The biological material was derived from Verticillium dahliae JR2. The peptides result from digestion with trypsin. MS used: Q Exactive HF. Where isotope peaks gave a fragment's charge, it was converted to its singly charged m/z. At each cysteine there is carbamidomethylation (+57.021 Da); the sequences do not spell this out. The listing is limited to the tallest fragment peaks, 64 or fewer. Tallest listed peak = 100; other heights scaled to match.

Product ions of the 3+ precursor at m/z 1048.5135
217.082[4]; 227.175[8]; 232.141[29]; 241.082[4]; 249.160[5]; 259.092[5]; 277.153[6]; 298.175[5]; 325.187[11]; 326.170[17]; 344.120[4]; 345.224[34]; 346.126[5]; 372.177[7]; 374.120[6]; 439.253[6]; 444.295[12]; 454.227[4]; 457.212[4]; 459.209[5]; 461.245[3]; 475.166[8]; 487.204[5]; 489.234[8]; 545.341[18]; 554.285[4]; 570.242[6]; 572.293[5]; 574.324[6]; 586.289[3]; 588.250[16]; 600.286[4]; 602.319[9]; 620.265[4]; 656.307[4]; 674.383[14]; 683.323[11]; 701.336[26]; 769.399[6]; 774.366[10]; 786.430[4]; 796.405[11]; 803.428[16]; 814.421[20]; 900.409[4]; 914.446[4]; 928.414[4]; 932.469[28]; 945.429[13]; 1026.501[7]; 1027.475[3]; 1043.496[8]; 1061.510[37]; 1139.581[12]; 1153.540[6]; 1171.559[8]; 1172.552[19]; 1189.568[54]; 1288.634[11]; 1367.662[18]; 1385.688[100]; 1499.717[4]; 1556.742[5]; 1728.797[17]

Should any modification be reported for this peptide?
No, there is none to report.

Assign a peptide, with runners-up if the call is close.
LLTDEELPDIYLGDGNPVQEEEETVLGR
Est. probability: 0.99
Runners-up: none in contention

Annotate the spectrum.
{"1385.69": "y12", "1189.57": "y10", "1061.51": "y9", "345.22": "y3", "232.14": "y2", "932.47": "y8", "701.34": "b6", "814.42": "b7", "1172.55": "y10-NH3", "545.34": "y5", "326.17": "internal LPD", "1728.80": "y16", "803.43": "y7", "674.38": "y6", "1139.58": "b10", "444.30": "y4", "796.41": "b7-H2O", "325.19": "internal PVQ", "1288.63": "y11", "683.32": "b6-H2O", "602.32": "internal PDIYL", "489.23": "internal PDIY", "1171.56": "y10-H2O", "227.18": "b2", "1043.50": "y9-H2O", "475.17": "internal TDEE", "372.18": "internal EEL", "1026.50": "b9", "277.15": "internal IY", "374.12": "internal DEE", "439.25": "internal LPDI", "1556.74": "y14", "259.09": "internal EE", "346.13": "internal TDE", "572.29": "b5", "459.21": "internal LTDE", "487.20": "internal DEEL", "249.16": "internal IY-CO", "454.23": "internal PVQE", "241.08": "internal EE-H2O", "344.12": "internal GDGN", "554.29": "b5-H2O", "217.08": "internal TD", "586.29": "y10-H2O 2+"}

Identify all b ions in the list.
b2, b5, b6, b7, b9 and b10.

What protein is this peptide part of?
SNF2 family ATP-dependent chromatin-remodeling factor snf21 (VDGE_06547, A0A444S2R0), residues 1085 to 1112; the same sequence is also encoded elsewhere (other genes: 1).

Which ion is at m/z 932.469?
The ion observed at m/z 932.469 is y8. It represents the last 8 residues (EEETVLGR), charge 1+.